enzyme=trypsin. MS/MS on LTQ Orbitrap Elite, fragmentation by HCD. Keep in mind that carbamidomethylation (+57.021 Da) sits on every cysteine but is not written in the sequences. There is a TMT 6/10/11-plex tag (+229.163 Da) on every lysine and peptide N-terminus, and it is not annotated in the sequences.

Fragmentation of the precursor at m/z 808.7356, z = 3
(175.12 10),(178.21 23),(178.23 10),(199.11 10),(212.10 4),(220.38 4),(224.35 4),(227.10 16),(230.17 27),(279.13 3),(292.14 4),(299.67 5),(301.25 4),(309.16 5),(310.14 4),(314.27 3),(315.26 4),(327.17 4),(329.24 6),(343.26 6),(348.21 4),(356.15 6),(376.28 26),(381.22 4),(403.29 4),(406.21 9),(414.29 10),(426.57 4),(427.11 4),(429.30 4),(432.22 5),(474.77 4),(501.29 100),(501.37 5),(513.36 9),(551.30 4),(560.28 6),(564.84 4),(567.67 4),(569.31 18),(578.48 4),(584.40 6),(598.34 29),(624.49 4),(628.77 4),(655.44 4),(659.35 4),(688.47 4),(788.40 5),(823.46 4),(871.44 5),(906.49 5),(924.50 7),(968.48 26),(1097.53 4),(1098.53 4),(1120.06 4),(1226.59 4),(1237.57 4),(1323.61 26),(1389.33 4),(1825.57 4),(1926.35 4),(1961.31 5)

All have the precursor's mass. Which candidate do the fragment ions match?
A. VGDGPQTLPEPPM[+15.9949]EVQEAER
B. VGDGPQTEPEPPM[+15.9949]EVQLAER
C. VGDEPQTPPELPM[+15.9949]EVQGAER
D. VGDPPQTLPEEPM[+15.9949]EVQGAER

It is D, VGDPPQTLPEEPM[+15.9949]EVQGAER.

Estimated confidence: 99%
Annotated peaks: 501.29 b3; 598.34 b4; 230.17 cleaved tag; 968.48 y9-CH4SO; 175.12 y1; 924.50 b7; 329.24 b1; 560.28 y5; 356.15 internal PEE; 906.49 b7-H2O; 432.22 y4; 309.16 internal PQT-H2O; 788.40 y7; 310.14 internal DPP; 823.46 b6; 301.25 a1; 659.35 y6; 327.17 internal PQT